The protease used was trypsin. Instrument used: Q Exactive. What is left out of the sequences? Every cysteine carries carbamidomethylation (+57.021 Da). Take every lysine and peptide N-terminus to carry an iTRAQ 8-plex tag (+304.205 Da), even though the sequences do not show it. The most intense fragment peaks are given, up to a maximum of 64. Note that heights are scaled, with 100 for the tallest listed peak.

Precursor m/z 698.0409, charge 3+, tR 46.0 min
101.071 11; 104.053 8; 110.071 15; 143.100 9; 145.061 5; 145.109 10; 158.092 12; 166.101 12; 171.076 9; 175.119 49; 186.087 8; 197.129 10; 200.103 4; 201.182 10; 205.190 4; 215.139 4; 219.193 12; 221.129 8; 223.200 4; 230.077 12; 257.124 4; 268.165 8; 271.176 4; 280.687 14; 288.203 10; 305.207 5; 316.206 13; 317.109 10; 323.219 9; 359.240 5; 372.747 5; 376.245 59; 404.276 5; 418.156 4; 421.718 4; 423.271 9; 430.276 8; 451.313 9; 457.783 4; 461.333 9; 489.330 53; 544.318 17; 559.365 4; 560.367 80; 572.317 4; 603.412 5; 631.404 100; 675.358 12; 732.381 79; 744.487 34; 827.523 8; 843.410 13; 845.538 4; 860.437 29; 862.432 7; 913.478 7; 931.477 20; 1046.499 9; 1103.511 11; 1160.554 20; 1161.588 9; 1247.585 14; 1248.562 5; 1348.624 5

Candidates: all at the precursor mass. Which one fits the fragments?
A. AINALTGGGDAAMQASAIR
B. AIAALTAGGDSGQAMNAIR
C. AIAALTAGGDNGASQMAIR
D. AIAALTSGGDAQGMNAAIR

AIAALTSGGDAQGMNAAIR, choice D.

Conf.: secure, 99%
Fragment matches:
imm Q: 101.071
imm M: 104.053
internal SG: 145.061
y1-NH3: 158.092
y1: 175.119
internal QG: 186.087
internal LT-H2O: 197.129
internal AQ: 200.103
internal LT: 215.139
internal GGD: 230.077
internal AQG: 257.124
y2-NH3: 271.176
y2: 288.203
internal SGGD: 317.109
y3: 359.240
b1: 376.245
y4: 430.276
a2: 461.333
b2: 489.330
y5: 544.318
b3: 560.367
a4: 603.412
b4: 631.404
y6: 675.358
y7: 732.381
b5: 744.487
b6-H2O: 827.523
y8-NH3: 843.410
b6: 845.538
y8: 860.437
y9: 931.477
y10: 1046.499
y11: 1103.511
y12: 1160.554
y13: 1247.585
y14: 1348.624